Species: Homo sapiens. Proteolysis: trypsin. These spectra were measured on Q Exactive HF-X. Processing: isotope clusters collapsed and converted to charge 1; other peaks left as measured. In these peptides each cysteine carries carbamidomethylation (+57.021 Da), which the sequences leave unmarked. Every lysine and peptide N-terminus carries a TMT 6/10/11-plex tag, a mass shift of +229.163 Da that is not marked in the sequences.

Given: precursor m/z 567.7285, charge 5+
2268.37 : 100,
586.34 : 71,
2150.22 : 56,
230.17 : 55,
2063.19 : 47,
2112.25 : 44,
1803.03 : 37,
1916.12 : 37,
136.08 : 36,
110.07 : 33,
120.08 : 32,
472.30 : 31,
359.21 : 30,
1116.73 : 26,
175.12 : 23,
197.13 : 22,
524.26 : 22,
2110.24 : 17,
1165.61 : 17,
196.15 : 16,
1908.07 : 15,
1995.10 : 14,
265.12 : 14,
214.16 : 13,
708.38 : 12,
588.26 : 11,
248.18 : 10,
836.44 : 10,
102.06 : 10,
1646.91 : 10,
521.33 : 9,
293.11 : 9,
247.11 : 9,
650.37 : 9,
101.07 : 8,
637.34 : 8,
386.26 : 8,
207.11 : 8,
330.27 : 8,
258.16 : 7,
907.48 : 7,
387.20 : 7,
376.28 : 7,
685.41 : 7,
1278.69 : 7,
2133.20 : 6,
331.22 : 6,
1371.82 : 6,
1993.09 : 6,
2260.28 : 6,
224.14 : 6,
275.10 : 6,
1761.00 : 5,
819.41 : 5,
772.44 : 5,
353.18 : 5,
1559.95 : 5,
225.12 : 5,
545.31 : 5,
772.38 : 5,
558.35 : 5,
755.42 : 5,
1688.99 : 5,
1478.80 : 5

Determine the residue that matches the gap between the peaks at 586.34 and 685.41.
The gap comes to 99.07. The residue that fits is valine (V), residue mass 99.07.

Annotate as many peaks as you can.
586.34 is b3 | 2150.22 is y13 | 230.17 is tag ion | 2063.19 is y12 | 1803.03 is y10 | 1916.12 is y11 | 136.08 is immonium Y | 110.07 is immonium H | 120.08 is immonium F | 472.30 is b2 | 359.21 is b1 | 175.12 is y1 | 102.06 is immonium E | 521.33 is internal-KY | 101.07 is immonium Q | 685.41 is b4 | 2133.20 is y13-NH3 | 331.22 is a1 | 772.44 is b5 | 1559.95 is y8 | 545.31 is y4 | 558.35 is a3 | 755.42 is b5-NH3 | 1688.99 is y9

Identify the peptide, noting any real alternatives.
ELNVSFINEKKYHLQER, probability 99%